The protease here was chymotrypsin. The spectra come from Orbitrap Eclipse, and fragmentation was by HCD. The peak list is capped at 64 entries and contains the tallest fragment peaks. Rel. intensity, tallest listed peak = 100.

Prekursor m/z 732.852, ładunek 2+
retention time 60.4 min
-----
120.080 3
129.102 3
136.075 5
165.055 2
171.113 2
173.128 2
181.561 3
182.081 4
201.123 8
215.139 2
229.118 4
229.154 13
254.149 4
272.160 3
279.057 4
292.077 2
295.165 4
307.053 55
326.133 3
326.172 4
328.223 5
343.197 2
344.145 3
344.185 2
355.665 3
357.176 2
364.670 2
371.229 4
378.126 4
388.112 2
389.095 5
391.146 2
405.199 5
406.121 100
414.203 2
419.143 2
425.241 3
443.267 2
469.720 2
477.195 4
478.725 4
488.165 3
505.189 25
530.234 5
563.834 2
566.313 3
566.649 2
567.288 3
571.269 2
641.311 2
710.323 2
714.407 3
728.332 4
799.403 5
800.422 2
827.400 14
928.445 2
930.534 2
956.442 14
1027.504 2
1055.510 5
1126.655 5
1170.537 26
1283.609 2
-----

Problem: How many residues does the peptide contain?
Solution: It contains 13 residues.

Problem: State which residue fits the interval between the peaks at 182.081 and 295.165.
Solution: Gap: 113.084 | Match: leucine or isoleucine (L/I) | Residue mass: 113.084

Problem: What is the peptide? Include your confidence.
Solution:
1. DSRGNPTVEVDLY (99%)

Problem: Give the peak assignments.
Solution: imm Y = 136.075, y_1 = 182.081, y_2 = 295.165, int EVD-H2O = 326.133, int EVD = 344.145, b_7-H2O 2+ = 355.665, b_7 2+ = 364.670, b_8-H2O 2+ = 405.199, b_8 2+ = 414.203, b_9-H2O 2+ = 469.720, b_9 2+ = 478.725, b_5 = 530.234, int PTVEVD = 641.311, b_7-H2O = 710.323, b_7 = 728.332, a_8 = 799.403, b_8 = 827.400, a_9 = 928.445, b_9 = 956.442, b_10 = 1055.510, b_11 = 1170.537

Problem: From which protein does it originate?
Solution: Gamma-enolase (ENO2, P09104), residues 13 to 25.

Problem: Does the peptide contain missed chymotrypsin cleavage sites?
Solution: 1 altogether: after L12.

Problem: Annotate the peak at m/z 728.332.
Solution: The signal at m/z 728.332 is annotated b_7: the first 7 residues (DSRGNPT), charge 1+.

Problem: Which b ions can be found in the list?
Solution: b5, b7, b8, b9, b10 and b11.